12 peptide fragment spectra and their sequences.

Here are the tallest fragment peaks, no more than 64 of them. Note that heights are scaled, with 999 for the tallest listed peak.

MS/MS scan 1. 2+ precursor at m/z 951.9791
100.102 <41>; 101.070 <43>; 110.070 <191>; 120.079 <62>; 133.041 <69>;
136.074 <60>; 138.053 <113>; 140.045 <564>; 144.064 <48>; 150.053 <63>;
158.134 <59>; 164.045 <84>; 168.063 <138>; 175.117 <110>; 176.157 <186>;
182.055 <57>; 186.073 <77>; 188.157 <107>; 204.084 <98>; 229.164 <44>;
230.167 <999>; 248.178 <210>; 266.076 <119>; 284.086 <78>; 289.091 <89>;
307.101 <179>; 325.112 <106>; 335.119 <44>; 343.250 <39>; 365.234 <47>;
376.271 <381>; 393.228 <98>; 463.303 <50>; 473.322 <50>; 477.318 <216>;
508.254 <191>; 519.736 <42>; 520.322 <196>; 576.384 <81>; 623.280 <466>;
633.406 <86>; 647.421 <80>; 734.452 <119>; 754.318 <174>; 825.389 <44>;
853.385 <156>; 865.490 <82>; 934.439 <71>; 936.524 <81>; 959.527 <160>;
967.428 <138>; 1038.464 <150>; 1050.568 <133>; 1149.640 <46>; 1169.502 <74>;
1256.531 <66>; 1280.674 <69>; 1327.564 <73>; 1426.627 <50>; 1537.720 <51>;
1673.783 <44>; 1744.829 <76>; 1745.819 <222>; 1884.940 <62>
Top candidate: [TMT6plex]-YDDMVNAMSAVTK[TMT6plex], probability 99%
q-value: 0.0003; Protein match: 14-3-3 domain-containing protein (NEMVEDRAFT_v1g165473, A7S252)
Annotated peaks: 230.167: tag ion | 623.280: b_3 | 376.271: y_1 | 477.318: y_2 | 508.254: b_2 | 754.318: b_4 | 853.385: b_5 | 1038.464: b_7 | 967.428: b_6 | 1050.568: y_8 | 734.452: y_5 | 393.228: b_1 | 865.490: y_6 | 576.384: y_3 | 936.524: y_7 | 647.421: y_4 | 1169.502: b_8 | 1327.564: b_10 | 1280.674: y_10 | 1256.531: b_9 | 136.074: imm. Y | 1426.627: b_11 | 365.234: a_1 | 1149.640: y_9 | 825.389: a_5

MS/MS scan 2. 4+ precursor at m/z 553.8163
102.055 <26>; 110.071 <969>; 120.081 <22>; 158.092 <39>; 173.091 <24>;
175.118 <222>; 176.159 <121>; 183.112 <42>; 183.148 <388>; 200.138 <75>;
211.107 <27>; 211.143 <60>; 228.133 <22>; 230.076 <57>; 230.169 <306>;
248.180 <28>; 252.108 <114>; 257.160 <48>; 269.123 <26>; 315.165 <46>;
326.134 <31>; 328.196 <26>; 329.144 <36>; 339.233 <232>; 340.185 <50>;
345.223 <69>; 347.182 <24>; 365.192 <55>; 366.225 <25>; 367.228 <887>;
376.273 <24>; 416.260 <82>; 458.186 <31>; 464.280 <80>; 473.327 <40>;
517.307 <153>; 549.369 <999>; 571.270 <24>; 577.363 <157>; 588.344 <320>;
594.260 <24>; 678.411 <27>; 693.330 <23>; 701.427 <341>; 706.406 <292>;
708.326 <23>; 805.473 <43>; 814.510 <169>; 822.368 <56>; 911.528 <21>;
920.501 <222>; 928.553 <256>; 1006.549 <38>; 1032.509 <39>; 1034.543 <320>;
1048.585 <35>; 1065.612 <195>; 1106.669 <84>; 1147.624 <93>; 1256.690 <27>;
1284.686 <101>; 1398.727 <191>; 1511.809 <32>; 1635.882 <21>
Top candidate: [TMT6plex]-HPIEVDNIHNILATAAVR, probability 99%
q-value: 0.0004; Protein match: Ubiquitinyl hydrolase 1 (NEMVEDRAFT_v1g163339, A7RVY4)
Annotated peaks: 549.369: a_3 | 110.071: imm. H | 367.228: b_1 | 183.148: int PI-28 | 701.427: y_7 | 588.344: y_6 | 1034.543: b_7 | 230.169: tag ion | 706.406: b_4 | 928.553: y_9 | 339.233: a_1 | 175.118: y_1 | 920.501: b_6 | 1065.612: y_10 | 1398.727: b_10 | 814.510: y_8 | 577.363: b_3 | 517.307: y_5 | 252.108: int HN | 1284.686: b_9 | 1147.624: b_8 | 416.260: y_4 | 464.280: b_2 | 200.138: int NI-28 | 345.223: y_3 | 211.143: int PI | 230.076: int DN | 365.192: int NIH | 340.185: int PIE | 257.160: y_2-17 | 315.165: int ATAA | 805.473: b_5 | 158.092: y_1-17 | 1006.549: a_7 | 329.144: int VDN | 1048.585: y_10-17 | 1511.809: b_11 | 458.186: int EVDN | 678.411: a_4 | 1256.690: a_9 | 328.196: y_3-17 | 102.055: imm. E | 173.091: int AT | 228.133: int NI | 1635.882: y_15 | 911.528: y_9-17

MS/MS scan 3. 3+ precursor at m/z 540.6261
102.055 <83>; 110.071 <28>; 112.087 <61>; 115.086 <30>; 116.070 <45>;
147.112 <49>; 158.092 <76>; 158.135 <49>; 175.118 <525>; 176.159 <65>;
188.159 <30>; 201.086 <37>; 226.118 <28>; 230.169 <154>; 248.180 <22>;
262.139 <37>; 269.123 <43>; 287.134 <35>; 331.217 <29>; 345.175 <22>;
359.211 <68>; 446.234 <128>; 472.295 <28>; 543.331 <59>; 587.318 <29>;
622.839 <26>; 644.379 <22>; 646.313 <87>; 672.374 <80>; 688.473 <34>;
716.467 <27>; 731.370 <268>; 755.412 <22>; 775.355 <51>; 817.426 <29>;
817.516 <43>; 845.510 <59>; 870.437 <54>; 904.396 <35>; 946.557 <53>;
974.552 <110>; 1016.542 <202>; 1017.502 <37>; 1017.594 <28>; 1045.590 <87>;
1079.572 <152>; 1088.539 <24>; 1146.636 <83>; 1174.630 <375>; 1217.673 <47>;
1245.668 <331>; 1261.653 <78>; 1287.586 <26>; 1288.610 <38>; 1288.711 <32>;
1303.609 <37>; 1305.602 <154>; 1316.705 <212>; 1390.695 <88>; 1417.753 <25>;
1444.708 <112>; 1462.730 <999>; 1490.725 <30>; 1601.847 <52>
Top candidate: [TMT6plex]-EK[TMT6plex]EEAEAAER, probability 99%
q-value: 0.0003; Protein match: Uncharacterized protein (NEMVEDRAFT_v1g233305, A7SK16)
Annotated peaks: 175.118: y_1 | 1174.630: b_6 | 1245.668: b_7 | 1316.705: b_8 | 230.169: tag ion | 446.234: y_4 | 974.552: b_4 | 646.313: y_6 | 1045.590: b_5 | 1146.636: a_6 | 102.055: imm. E | 1261.653: y_9 | 158.092: y_1-17 | 359.211: b_1 | 112.087: imm. R-17 | 845.510: b_3 | 946.557: a_4 | 775.355: y_7 | 1217.673: a_7 | 817.516: a_3 | 287.134: y_2-17 | 904.396: y_8 | 688.473: a_2 | 1288.711: a_8 | 331.217: a_1 | 1017.594: a_5 | 716.467: b_2

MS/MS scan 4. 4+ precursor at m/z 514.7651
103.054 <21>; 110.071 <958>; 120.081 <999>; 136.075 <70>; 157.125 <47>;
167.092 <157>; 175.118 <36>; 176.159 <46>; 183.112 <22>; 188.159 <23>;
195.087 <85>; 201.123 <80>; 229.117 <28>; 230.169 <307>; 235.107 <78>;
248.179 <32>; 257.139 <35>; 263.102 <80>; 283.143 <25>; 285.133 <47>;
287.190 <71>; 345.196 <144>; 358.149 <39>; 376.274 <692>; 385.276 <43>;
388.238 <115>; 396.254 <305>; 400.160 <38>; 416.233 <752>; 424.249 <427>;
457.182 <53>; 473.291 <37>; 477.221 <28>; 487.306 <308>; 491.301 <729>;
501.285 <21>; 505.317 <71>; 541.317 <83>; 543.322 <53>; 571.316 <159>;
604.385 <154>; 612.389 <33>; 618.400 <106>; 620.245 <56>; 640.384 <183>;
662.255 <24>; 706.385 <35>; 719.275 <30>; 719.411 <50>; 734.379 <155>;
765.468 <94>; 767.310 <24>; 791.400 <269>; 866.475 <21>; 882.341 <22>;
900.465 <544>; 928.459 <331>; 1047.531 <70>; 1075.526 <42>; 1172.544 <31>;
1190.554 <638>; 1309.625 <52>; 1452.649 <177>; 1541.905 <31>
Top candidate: [TMT6plex]-GHFYGHFDFDLDK[TMT6plex], probability 99%
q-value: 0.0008; Protein match: Glycogen [starch] synthase (NEMVEDRAFT_v1g164483, A7RZD4)
Annotated peaks: 120.081: imm. F | 110.071: imm. H | 491.301: y_2 | 376.274: y_1 | 1190.554: b_8 | 900.465: a_6 | 424.249: b_2 | 928.459: b_6 | 230.169: tag ion | 396.254: a_2 | 791.400: b_5 | 1452.649: b_10 | 571.316: b_3 | 167.092: int GH-28 | 734.379: b_4 | 604.385: y_3 | 195.087: int GH | 263.102: int FD | 201.123: int DL-28 | 235.107: int FD-28 | 287.190: b_1 | 1047.531: a_7 | 136.075: imm. Y | 457.182: int GHFD | 543.322: a_3 | 719.411: y_4 | 285.133: int HF | 1075.526: b_7 | 358.149: int YGH | 400.160: int HFD | 473.291: y_2-18 | 257.139: int HF-28 | 706.385: a_4 | 1172.544: b_8-18 | 229.117: int DL | 866.475: y_5

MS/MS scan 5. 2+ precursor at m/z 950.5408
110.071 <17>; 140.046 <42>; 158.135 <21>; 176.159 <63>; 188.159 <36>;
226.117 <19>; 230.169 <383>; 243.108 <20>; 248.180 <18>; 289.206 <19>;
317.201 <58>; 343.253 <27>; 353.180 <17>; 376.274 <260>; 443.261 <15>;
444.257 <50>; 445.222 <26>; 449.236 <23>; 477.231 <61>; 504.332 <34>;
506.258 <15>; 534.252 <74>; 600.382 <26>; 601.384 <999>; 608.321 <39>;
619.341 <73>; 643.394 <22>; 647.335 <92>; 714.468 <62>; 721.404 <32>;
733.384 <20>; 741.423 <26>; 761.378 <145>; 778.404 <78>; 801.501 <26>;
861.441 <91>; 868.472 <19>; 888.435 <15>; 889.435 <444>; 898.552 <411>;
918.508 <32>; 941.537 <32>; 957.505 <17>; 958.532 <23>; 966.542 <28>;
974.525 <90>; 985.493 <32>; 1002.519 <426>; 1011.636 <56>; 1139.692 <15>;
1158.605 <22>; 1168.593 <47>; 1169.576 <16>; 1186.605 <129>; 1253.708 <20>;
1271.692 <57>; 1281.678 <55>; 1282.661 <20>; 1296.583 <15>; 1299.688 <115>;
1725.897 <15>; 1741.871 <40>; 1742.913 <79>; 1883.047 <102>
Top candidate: [TMT6plex]-SC[Carbamidomethyl]GLNQLPSIPQK[TMT6plex], probability 99%
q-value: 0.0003; Protein match: Ferlin C-terminal domain-containing protein (NEMVEDRAFT_v1g118385, A7SHC6)
Annotated peaks: 601.384: y_3 | 889.435: b_6 | 1002.519: b_7 | 898.552: y_6 | 230.169: tag ion | 376.274: y_1 | 761.378: b_5 | 1186.605: b_9 | 1299.688: b_10 | 647.335: b_4 | 861.441: a_6 | 974.525: a_7 | 534.252: b_3 | 619.341: a_4 | 714.468: y_4 | 477.231: b_2 | 317.201: b_1 | 1271.692: a_10 | 1011.636: y_7 | 1281.678: b_10-18 | 1168.593: b_9-18 | 504.332: y_2 | 941.537: prec-18^2 | 985.493: b_7-17 | 801.501: y_5 | 449.236: a_2 | 1158.605: a_9 | 733.384: a_5 | 243.108: int NQ | 1282.661: b_10-17 | 226.117: int PQ | 289.206: a_1 | 1169.576: b_9-17 | 1139.692: y_8 | 506.258: a_3

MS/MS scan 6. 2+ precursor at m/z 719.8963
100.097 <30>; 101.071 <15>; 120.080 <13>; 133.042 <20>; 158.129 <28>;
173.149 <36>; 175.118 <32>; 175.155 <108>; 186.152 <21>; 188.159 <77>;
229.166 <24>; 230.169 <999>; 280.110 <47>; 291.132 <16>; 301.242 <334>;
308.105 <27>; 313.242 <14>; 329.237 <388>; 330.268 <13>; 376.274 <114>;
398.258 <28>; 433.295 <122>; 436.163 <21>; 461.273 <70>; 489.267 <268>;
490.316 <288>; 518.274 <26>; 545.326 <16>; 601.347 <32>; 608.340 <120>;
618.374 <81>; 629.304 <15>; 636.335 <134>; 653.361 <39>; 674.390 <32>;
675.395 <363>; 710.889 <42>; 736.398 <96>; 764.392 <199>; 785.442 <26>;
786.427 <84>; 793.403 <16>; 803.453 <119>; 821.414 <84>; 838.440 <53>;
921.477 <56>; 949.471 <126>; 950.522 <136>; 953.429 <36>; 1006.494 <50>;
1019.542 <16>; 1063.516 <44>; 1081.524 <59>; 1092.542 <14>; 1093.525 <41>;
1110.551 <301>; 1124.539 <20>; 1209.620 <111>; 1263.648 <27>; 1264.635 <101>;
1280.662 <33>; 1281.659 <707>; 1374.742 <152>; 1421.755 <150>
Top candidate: [TMT6plex]-VC[Carbamidomethyl]FQGQGGK[TMT6plex], probability 99%
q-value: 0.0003; Protein match: Uncharacterized protein (NEMVEDRAFT_v1g245862, A7SKF1)
Annotated peaks: 230.169: tag ion | 329.237: b_1 | 675.395: y_5 | 301.242: a_1 | 1110.551: y_8 | 490.316: y_3 | 489.267: b_2 | 764.392: b_4 | 950.522: y_7 | 636.335: b_3 | 949.471: b_6 | 433.295: y_2 | 608.340: a_3 | 803.453: y_6 | 376.274: y_1 | 736.398: a_4 | 821.414: b_5 | 786.427: y_6-17 | 618.374: y_4 | 461.273: a_2 | 921.477: a_6 | 1006.494: b_7 | 280.110: int C[Carbamidomethyl]F-28 | 1063.516: b_8 | 710.889: prec-18^2 | 1093.525: y_8-17 | 601.347: y_4-17 | 308.105: int C[Carbamidomethyl]F | 436.163: int C[Carbamidomethyl]FQ | 133.042: imm. C(cam) | 101.071: imm. Q | 120.080: imm. F

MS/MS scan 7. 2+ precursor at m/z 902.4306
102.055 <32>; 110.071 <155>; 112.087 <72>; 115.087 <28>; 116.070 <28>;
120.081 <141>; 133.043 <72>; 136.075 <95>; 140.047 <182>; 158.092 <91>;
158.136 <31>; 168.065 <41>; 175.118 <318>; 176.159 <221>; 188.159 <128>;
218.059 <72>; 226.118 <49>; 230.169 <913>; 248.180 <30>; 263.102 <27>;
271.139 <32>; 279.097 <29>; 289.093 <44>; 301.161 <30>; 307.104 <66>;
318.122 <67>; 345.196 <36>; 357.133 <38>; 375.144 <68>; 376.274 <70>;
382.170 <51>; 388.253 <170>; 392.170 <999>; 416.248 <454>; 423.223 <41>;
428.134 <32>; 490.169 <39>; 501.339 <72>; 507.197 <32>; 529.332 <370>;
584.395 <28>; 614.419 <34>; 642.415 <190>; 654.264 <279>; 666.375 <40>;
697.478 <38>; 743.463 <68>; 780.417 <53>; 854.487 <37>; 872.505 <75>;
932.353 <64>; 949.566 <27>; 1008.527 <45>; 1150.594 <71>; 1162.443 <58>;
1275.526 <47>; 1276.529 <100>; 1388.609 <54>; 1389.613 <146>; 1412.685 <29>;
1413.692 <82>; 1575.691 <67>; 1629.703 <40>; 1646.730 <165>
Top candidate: [TMT6plex]-WLITEYDFDGC[Carbamidomethyl]R, probability 99%
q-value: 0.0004; Protein match: alpha-amylase (NEMVEDRAFT_v1g244710, A7SEK4)
Annotated peaks: 392.170: y_3 | 230.169: tag ion | 416.248: b_1 | 529.332: b_2 | 175.118: y_1 | 654.264: y_5 | 642.415: b_3 | 388.253: a_1 | 120.081: imm. F | 136.075: imm. Y | 158.092: y_1-17 | 872.505: b_5 | 112.087: imm. R-17 | 218.059: int GC[Carbamidomethyl] | 501.339: a_2 | 133.043: imm. C(cam) | 1150.594: b_7 | 375.144: y_3-17 | 743.463: b_4 | 318.122: y_2-17 | 932.353: y_7 | 1162.443: y_9 | 1388.609: y_11 | 1275.526: y_10 | 490.169: y_4-17 | 854.487: b_5-18 | 614.419: a_3 | 507.197: y_4 | 102.055: imm. E | 279.097: int YD | 1412.685: b_9 | 263.102: int DF

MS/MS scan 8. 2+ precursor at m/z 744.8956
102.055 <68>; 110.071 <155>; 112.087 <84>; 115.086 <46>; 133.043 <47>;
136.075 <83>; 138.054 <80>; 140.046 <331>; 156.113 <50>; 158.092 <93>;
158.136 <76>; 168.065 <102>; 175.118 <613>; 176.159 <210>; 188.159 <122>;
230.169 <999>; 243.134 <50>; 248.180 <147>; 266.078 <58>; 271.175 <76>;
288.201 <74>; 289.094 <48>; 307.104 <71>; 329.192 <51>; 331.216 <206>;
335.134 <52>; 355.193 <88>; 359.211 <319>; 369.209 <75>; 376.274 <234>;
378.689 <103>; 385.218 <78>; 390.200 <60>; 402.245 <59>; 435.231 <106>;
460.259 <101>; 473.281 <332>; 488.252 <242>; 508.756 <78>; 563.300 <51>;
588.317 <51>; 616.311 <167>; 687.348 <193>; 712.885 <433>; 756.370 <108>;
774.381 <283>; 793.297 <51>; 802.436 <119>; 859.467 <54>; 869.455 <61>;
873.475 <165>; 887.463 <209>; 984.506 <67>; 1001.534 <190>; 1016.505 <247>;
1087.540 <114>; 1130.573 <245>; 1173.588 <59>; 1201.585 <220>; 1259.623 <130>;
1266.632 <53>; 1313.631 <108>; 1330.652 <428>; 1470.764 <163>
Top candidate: [TMT6plex]-EEQASLEANLR, probability 99%
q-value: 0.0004; Protein match: Uncharacterized protein (NEMVEDRAFT_v1g89715, A7RQF2)
Annotated peaks: 230.169: tag ion | 175.118: y_1 | 473.281: y_4 | 359.211: b_1 | 774.381: b_5 | 1016.505: b_7 | 1130.573: y_10 | 488.252: b_2 | 1201.585: b_9 | 887.463: b_6 | 331.216: a_1 | 687.348: b_4 | 1001.534: y_9 | 616.311: b_3 | 873.475: y_8 | 802.436: y_7 | 1087.540: b_8 | 756.370: b_5-18 | 460.259: a_2 | 158.092: y_1-17 | 112.087: imm. R-17 | 385.218: y_3-17 | 271.175: y_2-17 | 288.201: y_2 | 102.055: imm. E | 984.506: y_9-17 | 869.455: b_6-18 | 402.245: y_3 | 1173.588: a_9 | 859.467: a_6 | 588.317: a_3 | 243.134: int LE

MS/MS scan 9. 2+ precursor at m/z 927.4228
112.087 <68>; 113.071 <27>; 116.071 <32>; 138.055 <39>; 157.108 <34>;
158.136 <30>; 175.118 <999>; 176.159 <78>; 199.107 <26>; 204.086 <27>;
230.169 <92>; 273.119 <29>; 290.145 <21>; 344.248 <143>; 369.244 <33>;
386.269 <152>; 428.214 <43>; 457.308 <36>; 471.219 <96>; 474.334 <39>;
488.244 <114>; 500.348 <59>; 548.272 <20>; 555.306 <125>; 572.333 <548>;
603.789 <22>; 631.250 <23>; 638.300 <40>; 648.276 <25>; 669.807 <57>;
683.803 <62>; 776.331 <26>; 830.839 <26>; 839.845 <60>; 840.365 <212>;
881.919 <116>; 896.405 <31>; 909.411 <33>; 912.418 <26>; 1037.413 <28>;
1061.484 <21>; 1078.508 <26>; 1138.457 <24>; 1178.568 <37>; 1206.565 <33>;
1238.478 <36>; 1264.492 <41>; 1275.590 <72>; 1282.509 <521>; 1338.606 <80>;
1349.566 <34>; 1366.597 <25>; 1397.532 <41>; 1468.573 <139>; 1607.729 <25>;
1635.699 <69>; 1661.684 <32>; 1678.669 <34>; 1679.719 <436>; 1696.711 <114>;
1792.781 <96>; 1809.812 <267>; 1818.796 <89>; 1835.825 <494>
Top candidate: [TMT6plex]-RADGSTTC[Carbamidomethyl]QC[Carbamidomethyl]PTDR, probability 99%
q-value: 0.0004; Protein match: Kazal-like domain-containing protein (NEMVEDRAFT_v1g107573, A7S7E5)
Annotated peaks: 175.118: y_1 | 572.333: b_3 | 1282.509: y_11 | 1679.719: b_13 | 840.365: b_13^2 | 386.269: b_1 | 1468.573: y_13 | 555.306: b_3-17 | 488.244: y_4 | 471.219: y_4-17 | 230.169: tag ion | 1338.606: a_10 | 112.087: imm. R-17 | 683.803: b_10^2 | 1264.492: y_11-18 | 1397.532: y_12 | 1178.568: a_9 | 457.308: b_2 | 157.108: y_1-18 | 1349.566: b_10-17 | 1206.565: b_9 | 273.119: y_2-17 | 1037.413: y_8 | 1078.508: b_8 | 199.107: int PT | 776.331: y_6 | 1366.597: b_10 | 648.276: y_5 | 1138.457: y_9 | 631.250: y_5-17 | 603.789: b_9^2 | 290.145: y_2 | 1061.484: b_8-17

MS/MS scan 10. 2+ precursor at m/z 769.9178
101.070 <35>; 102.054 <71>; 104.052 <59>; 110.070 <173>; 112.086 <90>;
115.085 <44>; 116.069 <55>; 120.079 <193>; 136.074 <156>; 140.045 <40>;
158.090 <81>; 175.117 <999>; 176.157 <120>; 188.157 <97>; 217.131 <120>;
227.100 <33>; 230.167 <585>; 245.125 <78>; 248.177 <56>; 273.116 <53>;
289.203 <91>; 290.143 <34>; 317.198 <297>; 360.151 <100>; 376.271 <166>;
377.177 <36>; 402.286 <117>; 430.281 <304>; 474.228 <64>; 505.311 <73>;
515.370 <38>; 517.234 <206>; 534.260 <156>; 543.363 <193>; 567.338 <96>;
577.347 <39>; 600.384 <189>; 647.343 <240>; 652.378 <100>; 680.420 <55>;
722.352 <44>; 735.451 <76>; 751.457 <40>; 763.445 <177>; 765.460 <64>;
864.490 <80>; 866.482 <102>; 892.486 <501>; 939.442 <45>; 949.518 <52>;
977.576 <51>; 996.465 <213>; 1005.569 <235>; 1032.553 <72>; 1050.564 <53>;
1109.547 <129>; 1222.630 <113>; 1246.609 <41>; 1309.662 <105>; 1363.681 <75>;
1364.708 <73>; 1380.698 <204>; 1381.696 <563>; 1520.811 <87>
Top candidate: [TMT6plex]-SLLGYELPFDR, probability 99%
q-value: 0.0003; Protein match: Holocytochrome c-type synthase (NEMVEDRAFT_v1g228742, A7RTZ6)
Annotated peaks: 175.117: y_1 | 230.167: tag ion | 892.486: b_6 | 430.281: b_2 | 317.198: b_1 | 647.343: y_5 | 1005.569: b_7 | 996.465: y_8 | 517.234: y_4-17 | 543.363: b_3 | 120.079: imm. F | 600.384: b_4 | 763.445: b_5 | 136.074: imm. Y | 534.260: y_4 | 1109.547: y_9 | 217.131: int PF-28 | 402.286: a_2 | 1222.630: y_10 | 360.151: int PFD | 289.203: a_1 | 112.086: imm. R-17 | 158.090: y_1-17 | 864.490: a_6 | 245.125: int PF | 735.451: a_5 | 1364.708: b_10 | 102.054: imm. E | 273.116: y_2-17 | 977.576: a_7 | 939.442: y_7 | 515.370: a_3 | 290.143: y_2

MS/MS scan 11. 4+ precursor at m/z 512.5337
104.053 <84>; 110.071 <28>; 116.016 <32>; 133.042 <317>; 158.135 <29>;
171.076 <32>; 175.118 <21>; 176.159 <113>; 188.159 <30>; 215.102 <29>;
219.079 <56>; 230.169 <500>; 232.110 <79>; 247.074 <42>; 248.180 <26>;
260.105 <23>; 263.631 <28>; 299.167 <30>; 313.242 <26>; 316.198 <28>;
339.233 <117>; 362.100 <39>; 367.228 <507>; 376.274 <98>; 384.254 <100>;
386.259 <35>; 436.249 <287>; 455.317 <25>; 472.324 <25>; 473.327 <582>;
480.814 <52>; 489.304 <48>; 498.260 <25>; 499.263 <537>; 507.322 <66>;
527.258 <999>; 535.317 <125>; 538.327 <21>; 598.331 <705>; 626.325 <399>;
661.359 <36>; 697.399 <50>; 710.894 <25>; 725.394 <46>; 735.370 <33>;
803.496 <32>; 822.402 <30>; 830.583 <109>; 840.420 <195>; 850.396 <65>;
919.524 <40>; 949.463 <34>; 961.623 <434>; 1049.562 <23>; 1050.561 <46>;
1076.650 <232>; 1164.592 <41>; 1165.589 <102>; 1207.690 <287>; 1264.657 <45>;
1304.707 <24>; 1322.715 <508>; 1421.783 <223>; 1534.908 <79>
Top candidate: [TMT6plex]-HC[Carbamidomethyl]VVDMDMK[TMT6plex]PK[TMT6plex], probability 99%
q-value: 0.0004; Protein match: Kazal-like domain-containing protein (NEMVEDRAFT_v1g107573, A7S7E5)
Annotated peaks: 527.258: b_2 | 598.331: a_3 | 473.327: y_2 | 499.263: a_2 | 1322.715: y_7 | 367.228: b_1 | 230.169: tag ion | 961.623: y_4 | 626.325: b_3 | 133.042: imm. C(cam) | 1207.690: y_6 | 1076.650: y_5 | 1421.783: y_8 | 840.420: b_5 | 339.233: a_1 | 830.583: y_3 | 376.274: y_1 | 104.053: imm. M | 232.110: int C[Carbamidomethyl]V-28 | 219.079: int DM-28 | 697.399: a_4 | 489.304: int MK[TMT6plex] | 725.394: b_4 | 247.074: int DM | 362.100: int DMD | 735.370: int MDMK[TMT6plex] | 215.102: int VD | 110.071: imm. H | 455.317: y_2-18 | 1304.707: y_7-18 | 260.105: int C[Carbamidomethyl]V

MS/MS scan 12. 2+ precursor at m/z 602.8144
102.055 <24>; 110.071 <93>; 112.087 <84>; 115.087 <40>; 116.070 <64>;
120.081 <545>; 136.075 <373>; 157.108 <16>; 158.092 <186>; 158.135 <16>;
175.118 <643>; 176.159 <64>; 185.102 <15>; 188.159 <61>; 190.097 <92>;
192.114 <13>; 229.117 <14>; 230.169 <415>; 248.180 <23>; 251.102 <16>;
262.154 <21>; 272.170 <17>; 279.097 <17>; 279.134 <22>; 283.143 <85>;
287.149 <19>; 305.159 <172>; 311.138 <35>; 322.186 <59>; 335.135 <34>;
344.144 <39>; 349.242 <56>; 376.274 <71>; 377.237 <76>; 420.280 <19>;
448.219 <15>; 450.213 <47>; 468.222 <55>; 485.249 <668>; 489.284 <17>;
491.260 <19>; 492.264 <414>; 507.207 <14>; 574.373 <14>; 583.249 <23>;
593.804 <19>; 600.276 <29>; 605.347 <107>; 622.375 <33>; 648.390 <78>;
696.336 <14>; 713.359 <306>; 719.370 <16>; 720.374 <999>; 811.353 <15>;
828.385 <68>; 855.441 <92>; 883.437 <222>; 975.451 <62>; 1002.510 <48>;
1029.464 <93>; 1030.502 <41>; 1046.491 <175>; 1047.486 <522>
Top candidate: [TMT6plex]-FDLDYFR, probability 99%
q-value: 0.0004
Annotated peaks: 720.374: b_4 | 485.249: y_3 | 175.118: y_1 | 120.081: imm. F | 230.169: tag ion | 492.264: b_2 | 136.075: imm. Y | 713.359: y_5 | 883.437: b_5 | 158.092: y_1-17 | 305.159: y_2-17 | 605.347: b_3 | 855.441: a_5 | 283.143: int YF-28 | 112.087: imm. R-17 | 377.237: b_1 | 828.385: y_6 | 322.186: y_2 | 349.242: a_1 | 468.222: y_3-17 | 1002.510: a_6 | 1030.502: b_6 | 344.144: int DLD | 311.138: int YF | 600.276: y_4 | 583.249: y_4-17 | 593.804: prec-18^2 | 279.097: int DY | 157.108: y_1-18 | 251.102: int DY-28 | 811.353: y_6-17 | 507.207: int DLDY | 696.336: y_5-17 | 229.117: int DL

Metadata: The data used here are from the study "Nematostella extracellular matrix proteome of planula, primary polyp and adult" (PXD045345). Origin (species): Nematostella vectensis. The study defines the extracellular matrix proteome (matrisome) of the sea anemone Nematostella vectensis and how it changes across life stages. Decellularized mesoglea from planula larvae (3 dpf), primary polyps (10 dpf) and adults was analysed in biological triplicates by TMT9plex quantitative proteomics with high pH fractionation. Proteins were cut into peptides with trypsin. These spectra were measured on Q Exactive.